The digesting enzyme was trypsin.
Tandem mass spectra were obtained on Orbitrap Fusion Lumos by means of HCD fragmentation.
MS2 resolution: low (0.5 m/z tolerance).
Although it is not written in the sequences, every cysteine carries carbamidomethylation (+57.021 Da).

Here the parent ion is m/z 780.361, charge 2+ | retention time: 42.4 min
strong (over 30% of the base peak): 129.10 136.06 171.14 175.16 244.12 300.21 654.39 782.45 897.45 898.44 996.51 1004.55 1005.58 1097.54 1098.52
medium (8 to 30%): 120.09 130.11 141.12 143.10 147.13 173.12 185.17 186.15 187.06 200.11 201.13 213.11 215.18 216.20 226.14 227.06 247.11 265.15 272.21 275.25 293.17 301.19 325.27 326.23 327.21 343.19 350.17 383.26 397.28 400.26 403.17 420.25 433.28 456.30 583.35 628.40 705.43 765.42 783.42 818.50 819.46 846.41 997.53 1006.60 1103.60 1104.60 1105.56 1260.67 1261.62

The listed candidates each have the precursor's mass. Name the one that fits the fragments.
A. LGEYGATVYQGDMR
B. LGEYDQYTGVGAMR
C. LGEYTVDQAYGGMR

C, i.e. LGEYTVDQAYGGMR.

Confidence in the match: 0.99
What each peak is:
y1: 175.16
y4: 420.25
y5: 583.35
y6: 654.39
y7: 782.45
y8: 897.45
y9: 996.51
y10: 1097.54
y11: 1260.67
b2: 171.14
b3: 300.21
y7-NH3: 765.42
a2: 143.10
a3: 272.21
imm(Y): 136.06
y7 isotope: 783.42
y8 isotope: 898.44
y9 isotope: 997.53
y10 isotope: 1098.52
y11 isotope: 1261.62